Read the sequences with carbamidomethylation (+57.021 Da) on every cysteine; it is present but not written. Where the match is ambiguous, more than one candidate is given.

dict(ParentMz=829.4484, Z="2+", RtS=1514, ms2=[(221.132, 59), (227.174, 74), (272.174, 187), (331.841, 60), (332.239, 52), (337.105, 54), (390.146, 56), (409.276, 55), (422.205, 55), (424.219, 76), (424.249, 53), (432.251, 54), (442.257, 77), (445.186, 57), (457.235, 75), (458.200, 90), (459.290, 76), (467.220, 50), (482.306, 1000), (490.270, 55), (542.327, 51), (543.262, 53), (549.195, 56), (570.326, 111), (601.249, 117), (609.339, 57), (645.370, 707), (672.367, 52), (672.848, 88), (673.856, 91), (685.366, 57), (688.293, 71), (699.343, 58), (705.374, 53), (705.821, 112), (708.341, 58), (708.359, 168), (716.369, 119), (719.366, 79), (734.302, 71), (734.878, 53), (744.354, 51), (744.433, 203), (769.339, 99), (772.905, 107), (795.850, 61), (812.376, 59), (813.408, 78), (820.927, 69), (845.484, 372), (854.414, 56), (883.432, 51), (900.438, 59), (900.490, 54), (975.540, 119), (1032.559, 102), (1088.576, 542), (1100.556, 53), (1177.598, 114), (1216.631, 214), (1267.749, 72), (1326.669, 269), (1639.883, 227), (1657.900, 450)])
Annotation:
272.174: y2
482.306: y4
645.370: y5
744.433: y6
845.484: y7
1088.576: y10
1216.631: y11
672.848: y12^2
716.369: y13^2
772.905: y14^2
227.174: b2
570.326: b5
813.408: b8
1326.669: y12-H2O
424.249: b4-H2O
609.339: b6-H2O
542.327: a5
820.927: prec-NH3^2
Match: ILSQQGGETVYPLPR, probability 0.99
PTMs: none | Chemical formula: C74H120N20O23 | Monoisotopic mass: 1656.8835 Da | Precursor neutral mass: 1656.882 Da

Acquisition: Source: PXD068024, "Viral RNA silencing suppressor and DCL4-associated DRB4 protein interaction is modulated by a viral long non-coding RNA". Biological source: Nicotiana benthamiana. The sample: material: leaf; treatment: TurboID-EYFP-p14 (bait); extract: streptavidin enrichment of biotinylated proteins; dose: 200 µM biotin; time: 40 h post-infiltration plus 6 h biotin; method: timsTOF Pro 2, DDA. The proteins were cleaved with trypsin.